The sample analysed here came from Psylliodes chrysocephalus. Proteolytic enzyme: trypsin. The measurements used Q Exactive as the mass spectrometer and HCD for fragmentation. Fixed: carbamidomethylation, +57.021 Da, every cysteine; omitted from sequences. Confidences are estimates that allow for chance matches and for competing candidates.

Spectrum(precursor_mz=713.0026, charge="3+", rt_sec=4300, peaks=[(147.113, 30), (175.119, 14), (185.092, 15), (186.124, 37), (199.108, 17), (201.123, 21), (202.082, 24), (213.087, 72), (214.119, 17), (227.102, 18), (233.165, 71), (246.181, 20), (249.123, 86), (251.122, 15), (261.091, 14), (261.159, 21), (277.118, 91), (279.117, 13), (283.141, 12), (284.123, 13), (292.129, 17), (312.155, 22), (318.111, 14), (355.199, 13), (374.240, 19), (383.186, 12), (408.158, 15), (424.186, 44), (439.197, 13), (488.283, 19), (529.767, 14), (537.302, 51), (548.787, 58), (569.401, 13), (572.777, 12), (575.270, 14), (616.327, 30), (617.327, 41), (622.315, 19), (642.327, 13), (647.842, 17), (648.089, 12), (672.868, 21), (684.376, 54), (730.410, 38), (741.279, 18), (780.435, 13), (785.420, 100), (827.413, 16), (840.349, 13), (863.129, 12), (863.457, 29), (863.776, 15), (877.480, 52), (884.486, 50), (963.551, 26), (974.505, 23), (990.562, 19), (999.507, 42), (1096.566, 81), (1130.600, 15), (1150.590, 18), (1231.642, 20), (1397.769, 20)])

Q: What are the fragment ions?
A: 785.420 (y6) | 277.118 (b2) | 249.123 (a2) | 1096.566 (y9) | 213.087 (internal PD) | 548.787 (y9^2+) | 684.376 (y5) | 537.302 (y4) | 884.486 (y7) | 424.186 (b3) | 999.507 (y8) | 147.113 (y1) | 202.082 (internal SN) | 312.155 (internal PDV) | 201.123 (internal VT) | 246.181 (y2) | 374.240 (y3) | 292.129 (internal YQ) | 408.158 (internal EFM) | 185.092 (internal PD-CO) | 251.122 (internal FM-CO) | 261.091 (internal ME) | 318.111 (internal MEG) | 279.117 (internal FM) | 439.197 (internal FYQ)

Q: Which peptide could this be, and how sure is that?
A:
  FEFMEGVSNPDVTFYQVK - very strong, 99%